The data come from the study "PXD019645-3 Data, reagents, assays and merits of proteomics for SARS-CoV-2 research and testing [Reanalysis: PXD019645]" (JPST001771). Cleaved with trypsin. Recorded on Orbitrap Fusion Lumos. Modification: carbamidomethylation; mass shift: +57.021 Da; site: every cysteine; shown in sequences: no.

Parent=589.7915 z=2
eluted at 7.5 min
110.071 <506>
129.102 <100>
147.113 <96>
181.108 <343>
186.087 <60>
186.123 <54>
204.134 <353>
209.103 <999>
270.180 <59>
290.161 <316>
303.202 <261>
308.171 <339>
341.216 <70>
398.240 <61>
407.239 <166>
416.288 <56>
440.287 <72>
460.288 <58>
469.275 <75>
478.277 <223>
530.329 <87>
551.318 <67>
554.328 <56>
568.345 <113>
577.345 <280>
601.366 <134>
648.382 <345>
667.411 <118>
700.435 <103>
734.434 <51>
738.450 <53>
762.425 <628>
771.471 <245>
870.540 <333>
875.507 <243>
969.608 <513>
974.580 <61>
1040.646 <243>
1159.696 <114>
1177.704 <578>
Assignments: 460.288 = y4+
Ranked matches:
1) EEAM(ox)EILTAR	possible
2) RIANSNNM(ox)NK isolated at M+1	unlikely
More than one sequence is compatible with the scan.
Measured neutral mass: 1177.568 Da